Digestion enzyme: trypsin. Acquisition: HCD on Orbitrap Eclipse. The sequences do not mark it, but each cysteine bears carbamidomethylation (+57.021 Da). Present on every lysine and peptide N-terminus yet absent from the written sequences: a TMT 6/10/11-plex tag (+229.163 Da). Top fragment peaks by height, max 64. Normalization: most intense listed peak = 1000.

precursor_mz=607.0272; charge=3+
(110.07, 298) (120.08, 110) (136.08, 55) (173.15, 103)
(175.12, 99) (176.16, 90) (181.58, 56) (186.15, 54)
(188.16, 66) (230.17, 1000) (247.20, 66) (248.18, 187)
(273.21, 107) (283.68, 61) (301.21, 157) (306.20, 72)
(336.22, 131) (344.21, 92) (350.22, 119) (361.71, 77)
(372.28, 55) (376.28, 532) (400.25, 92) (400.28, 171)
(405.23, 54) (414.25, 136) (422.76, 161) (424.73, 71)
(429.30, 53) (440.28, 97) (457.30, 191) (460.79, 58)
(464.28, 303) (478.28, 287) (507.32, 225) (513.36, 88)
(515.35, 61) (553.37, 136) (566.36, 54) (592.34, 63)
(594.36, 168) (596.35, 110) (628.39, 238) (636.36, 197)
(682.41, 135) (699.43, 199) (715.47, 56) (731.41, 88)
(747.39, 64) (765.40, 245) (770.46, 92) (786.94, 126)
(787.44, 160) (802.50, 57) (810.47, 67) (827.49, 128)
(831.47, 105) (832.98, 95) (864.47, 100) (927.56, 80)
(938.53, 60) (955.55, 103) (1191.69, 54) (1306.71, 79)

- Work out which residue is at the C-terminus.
  K, lysine.

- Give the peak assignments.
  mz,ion
230.17,whole tag
273.21,a1
301.21,b1
372.28,a2
376.28,y1
400.28,b2
460.79,y6 2+
513.36,b3
515.35,y2-NH3
596.35,y9 2+
628.39,b4
699.43,b5
715.47,y4-NH3
770.46,b6
802.50,y5-NH3
1191.69,y9
1306.71,y10

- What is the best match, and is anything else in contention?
  AVIDAAETSSLRK
Reliability: 0.99
Alternatives: nothing close

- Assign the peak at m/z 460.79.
  It is y6 2+ at m/z 460.79: the last 6 residues (TSSLRK), charge 2+.

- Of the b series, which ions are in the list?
  b1, b2, b3, b4, b5 and b6.

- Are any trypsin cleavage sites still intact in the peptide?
  Missed after R12; count 1.